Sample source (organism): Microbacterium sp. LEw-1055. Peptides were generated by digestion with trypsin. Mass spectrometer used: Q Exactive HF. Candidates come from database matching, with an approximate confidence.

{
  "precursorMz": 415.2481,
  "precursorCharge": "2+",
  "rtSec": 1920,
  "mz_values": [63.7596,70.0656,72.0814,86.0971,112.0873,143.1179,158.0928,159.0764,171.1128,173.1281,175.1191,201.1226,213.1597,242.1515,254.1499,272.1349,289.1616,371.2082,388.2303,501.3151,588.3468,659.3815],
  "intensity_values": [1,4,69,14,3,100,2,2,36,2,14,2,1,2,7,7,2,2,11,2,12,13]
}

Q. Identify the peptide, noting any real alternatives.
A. AVASIVNR - confident, 99%

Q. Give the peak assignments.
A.
  143.1179 a2
  72.0814 immonium V
  171.1128 b2
  175.1191 y1
  86.0971 immonium L/I
  659.3815 y6
  588.3468 y5
  388.2303 y3
  272.1349 y2-NH3
  112.0873 immonium R-NH3
  501.3151 y4
  289.1616 y2
  242.1515 b3
  201.1226 SI internal
  371.2082 y3-NH3
  173.1281 SI-CO internal
  159.0764 AS internal
  158.0928 y1-NH3
  213.1597 IV internal

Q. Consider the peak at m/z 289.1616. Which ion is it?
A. m/z 289.1616 corresponds to y2, i.e. the last 2 residues (NR), charge 1+.

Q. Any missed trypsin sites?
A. No missed sites.

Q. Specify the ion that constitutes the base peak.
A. m/z: 143.1179 | Ion: a2 | Description: the first 2 residues (AV), charge 1+, minus CO